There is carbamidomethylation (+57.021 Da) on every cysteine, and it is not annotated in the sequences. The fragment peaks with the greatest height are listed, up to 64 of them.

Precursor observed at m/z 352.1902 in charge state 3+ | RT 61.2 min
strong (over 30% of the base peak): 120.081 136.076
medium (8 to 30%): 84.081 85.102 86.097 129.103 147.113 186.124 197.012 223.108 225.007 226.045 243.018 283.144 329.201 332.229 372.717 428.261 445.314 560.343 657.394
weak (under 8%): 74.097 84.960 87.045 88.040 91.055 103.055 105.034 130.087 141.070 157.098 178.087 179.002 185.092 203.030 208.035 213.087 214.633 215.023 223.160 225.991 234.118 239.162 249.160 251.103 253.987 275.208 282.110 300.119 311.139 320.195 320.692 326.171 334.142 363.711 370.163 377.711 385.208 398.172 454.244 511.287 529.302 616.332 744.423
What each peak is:
147.113: y1+ +K
275.208: y2+ +K
332.229: y3+ +G
445.314: y4+ +I
223.160: y4++
560.343: y5+ +D
657.394: y6+ +P
329.201: y6++
744.423: y7+ +S
372.717: y7++
454.244: y8++ +Y
311.139: b2+ +FY
398.172: b3+ +S
129.103: y1-H2O+
130.087: y1-NH3+
320.195: y6-H2O++
363.711: y7-H2O++
283.144: a2+
157.098: internal SP-CO
185.092: internal SP
186.124: internal GK
213.087: internal PD
223.108: internal YS-CO
251.103: internal YS
282.110: internal SPD-H2O
300.119: internal SPD
326.171: internal PDI
511.287: internal PDIGK
84.081: immonium K-NH3
86.097: immonium L/I
88.040: immonium D
120.081: immonium F
136.076: immonium Y
Best match: FYSPDIGKK, almost certain
Molecular formula: C50H75N11O14 | Theoretical neutral mass: 1053.5495 Da | Backbone bonds with an ion: 8 of 8 | Observed mass: 1053.549 Da | Specificity: one end was not made by the enzyme

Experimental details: The sample was sourced from Arabidopsis thaliana. The sample: extract: in-gel trypsin digest. enzyme=trypsin. What were the spectra measured on? Q Exactive.